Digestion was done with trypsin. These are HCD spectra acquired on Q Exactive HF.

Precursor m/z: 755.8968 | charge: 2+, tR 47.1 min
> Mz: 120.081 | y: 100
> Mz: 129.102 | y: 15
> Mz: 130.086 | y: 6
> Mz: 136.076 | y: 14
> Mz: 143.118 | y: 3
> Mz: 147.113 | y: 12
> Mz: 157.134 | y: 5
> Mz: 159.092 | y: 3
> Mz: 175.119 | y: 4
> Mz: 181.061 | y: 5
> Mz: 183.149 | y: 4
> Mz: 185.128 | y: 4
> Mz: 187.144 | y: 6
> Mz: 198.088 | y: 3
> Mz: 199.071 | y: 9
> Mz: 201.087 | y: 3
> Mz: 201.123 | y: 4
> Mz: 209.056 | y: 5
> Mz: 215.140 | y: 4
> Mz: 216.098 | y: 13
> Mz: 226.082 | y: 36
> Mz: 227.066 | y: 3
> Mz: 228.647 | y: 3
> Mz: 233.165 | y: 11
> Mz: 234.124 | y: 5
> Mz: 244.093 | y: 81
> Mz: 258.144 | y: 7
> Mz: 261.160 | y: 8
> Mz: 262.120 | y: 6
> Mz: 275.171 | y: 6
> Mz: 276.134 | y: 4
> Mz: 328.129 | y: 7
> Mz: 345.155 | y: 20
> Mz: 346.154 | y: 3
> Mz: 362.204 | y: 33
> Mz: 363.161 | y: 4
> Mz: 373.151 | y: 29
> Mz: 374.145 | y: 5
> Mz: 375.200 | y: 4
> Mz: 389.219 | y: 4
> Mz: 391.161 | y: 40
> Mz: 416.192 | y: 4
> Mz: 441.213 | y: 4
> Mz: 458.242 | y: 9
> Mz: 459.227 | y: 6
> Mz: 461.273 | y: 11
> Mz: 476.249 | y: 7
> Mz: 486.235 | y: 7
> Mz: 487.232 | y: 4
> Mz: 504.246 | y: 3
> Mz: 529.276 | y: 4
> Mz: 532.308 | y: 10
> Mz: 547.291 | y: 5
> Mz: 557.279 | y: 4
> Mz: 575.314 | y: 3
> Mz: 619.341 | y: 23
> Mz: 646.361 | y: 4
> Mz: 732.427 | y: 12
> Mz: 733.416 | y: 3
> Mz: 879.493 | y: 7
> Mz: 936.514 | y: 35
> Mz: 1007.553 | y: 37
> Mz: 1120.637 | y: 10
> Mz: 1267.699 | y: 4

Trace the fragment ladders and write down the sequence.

The precursor at m/z 755.8968, charge 2+, has a neutral mass of 1509.779 Da.

The y ions, taken from the C-terminus, build up from water plus a proton (19.018):
y1 147.113: +128.095 = K
y2 275.171: +128.058 = Q
y3 362.204: +87.033 = S
y4 461.273: +99.069 = V
y5 532.308: +71.035 = A
y6 619.341: +87.033 = S
y7 732.427: +113.086 = L/I
y8 879.493: +147.066 = F
y9 936.514: +57.021 = G
y10 1007.553: +71.039 = A
y11 1120.637: +113.084 = L/I
y12 1267.699: +147.062 = F
Interval from the last y ion to the full peptide (MH+): 243.09 = a gap consistent with D + Q, or E + N, or G + W

b series, N-terminal end first, starting from the mass of a proton (1.007):
b2 244.093: +243.086 = a gap consistent with D + Q, or E + N, or G + W
b3 391.161: +147.068 = F
b4 504.246: +113.085 = L/I

Result: [243.086]FLAGFLSAVSQK, incomplete where a mass is shown. Each L may be isoleucine.

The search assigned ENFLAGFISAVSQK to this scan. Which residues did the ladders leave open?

EN accounts for the 243.086 gap (calc. 243.086).
The whole peptide comes to 1509.783 Da, against 1509.779 measured.

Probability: 99%
Assignments:
mz,ion
147.11,y1
275.17,y2
362.20,y3
461.27,y4
532.31,y5
619.34,y6
732.43,y7
879.49,y8
936.51,y9
1007.55,y10
1120.64,y11
1267.70,y12
244.09,b2
391.16,b3
504.25,b4
129.10,y1-H2O
130.09,y1-NH3
258.14,y2-NH3
226.08,b2-H2O
227.07,b2-NH3
373.15,b3-H2O
486.24,b4-H2O
216.10,a2
476.25,a4
157.13,internal LA-CO
185.13,internal LA
201.12,internal IS
233.17,internal FL-CO
234.12,internal NF-CO
261.16,internal FL
262.12,internal NF
276.13,internal AGF
375.20,internal NFL
389.22,internal FLAG
120.08,imm F